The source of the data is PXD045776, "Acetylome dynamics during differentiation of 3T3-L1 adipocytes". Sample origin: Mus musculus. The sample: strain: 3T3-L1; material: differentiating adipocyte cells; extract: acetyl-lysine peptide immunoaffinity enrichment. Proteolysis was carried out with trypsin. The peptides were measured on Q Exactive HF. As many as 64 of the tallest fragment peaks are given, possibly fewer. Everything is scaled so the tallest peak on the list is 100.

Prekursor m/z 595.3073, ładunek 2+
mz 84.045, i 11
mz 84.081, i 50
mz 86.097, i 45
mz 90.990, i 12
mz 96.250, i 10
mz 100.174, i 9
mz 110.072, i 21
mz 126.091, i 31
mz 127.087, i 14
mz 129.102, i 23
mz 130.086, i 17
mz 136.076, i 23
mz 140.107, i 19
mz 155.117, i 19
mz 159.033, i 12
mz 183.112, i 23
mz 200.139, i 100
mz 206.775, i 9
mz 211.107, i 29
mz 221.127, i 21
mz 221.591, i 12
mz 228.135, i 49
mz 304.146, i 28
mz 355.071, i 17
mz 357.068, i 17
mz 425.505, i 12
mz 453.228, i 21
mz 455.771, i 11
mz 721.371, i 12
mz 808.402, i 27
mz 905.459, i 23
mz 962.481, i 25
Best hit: NLGPGMTK[+42.0106]MAK (confidence 90%)
PTMs: acetylation on K8
Calculated mass: 1188.5995 Da
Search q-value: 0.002
Neutral mass: 1188.600 Da
Ion assignments: y7+ = 808.40, y8+ = 905.46, y9+ = 962.48, b2+ = 228.14, y1-H2O+ = 129.10, y1-NH3+ = 130.09, b2-NH3+ = 211.11, a2+ = 200.14, imm. K-NH3 = 84.08, imm. L/I = 86.10, imm. K(ac)-NH3 = 126.09